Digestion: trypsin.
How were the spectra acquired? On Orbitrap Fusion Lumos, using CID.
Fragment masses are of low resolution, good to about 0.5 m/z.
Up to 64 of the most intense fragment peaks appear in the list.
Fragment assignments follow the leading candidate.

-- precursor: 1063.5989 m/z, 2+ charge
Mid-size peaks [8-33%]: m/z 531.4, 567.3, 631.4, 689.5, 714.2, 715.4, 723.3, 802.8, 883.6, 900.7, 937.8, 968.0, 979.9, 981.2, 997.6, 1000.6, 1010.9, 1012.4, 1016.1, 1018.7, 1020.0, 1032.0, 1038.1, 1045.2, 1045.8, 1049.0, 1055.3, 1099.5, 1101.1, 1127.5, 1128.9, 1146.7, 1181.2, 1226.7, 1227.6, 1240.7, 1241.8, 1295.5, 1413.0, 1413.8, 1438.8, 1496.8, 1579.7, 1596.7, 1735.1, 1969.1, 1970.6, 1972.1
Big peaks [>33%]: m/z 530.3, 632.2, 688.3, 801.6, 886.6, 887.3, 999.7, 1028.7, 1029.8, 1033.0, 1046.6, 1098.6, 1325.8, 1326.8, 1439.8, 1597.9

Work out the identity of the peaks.
530.3,y3
631.4,y4
688.3,y5
801.6,y6
900.7,y7
1028.7,y8
1127.5,y9
1240.7,y10
1413.0,y12
567.3,b3
714.2,b4
886.6,b6
999.7,b7
1098.6,b8
1226.7,b9
1325.8,b10
1438.8,b11
1596.7,b13
883.6,y7-NH3
531.4,y3 13C
689.5,y5 13C
1000.6,b7 13C
1099.5,b8 13C

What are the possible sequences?
1. (tmt)-YSSFGDLVQVLGTPGK(tmt) - firm, 99%

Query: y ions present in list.
y3, y4, y5, y6, y7, y8, y9, y10 and y12.